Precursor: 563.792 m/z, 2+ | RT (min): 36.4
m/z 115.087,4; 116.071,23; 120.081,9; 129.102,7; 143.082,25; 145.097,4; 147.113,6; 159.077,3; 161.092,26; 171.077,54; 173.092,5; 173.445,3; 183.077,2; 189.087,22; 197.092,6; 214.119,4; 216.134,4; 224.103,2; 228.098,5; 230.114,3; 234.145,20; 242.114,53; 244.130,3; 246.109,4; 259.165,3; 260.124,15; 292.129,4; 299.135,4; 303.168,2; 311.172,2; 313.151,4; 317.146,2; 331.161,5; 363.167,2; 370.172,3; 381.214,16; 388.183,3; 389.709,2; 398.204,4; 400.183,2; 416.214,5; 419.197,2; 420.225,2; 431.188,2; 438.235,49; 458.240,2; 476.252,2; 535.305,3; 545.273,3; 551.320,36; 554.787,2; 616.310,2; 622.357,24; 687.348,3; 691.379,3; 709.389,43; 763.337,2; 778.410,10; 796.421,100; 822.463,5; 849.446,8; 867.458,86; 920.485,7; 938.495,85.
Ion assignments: int(AA-CO) = 115.09, imm F = 120.08, y1-H2O = 129.10, int(AA) = 143.08, int(TA-CO) = 145.10, y1 = 147.11, int(AS) = 159.08, a2 = 161.09, b2-H2O = 171.08, int(TA) = 173.09, b2 = 189.09, y2-H2O = 216.13, int(ASS-H2O) = 228.10, int(AAS) = 230.11, y2 = 234.15, b3-H2O = 242.11, int(TAA) = 244.13, int(ASS) = 246.11, b3 = 260.12, int(GFS) = 292.13, y6-NH3++ = 303.17, b4-H2O = 313.15, int(AASS) = 317.15, b4 = 331.16, y3 = 381.21, y8-H2O++ = 389.71, b5-H2O = 400.18, y4-H2O = 420.23, y4 = 438.24, y5 = 551.32, precursor-H2O++ = 554.79, y6 = 622.36, y7-H2O = 691.38, y7 = 709.39, y8-H2O = 778.41, y8 = 796.42, y9-H2O = 849.45, y9 = 867.46, y10-H2O = 920.49, y10 = 938.50
Proposed sequence: STAASSALGFSK
Estimated probability: 99%
Formula: C48H79N13O18
Calculated monoisotopic mass: 1125.5666 Da
Backbone bonds with an ion: 10 of 11
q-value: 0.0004

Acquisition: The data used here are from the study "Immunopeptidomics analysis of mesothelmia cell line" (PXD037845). The sample was sourced from Homo sapiens. Digestion: none; peptides measured without protease treatment. The data come from Orbitrap Fusion.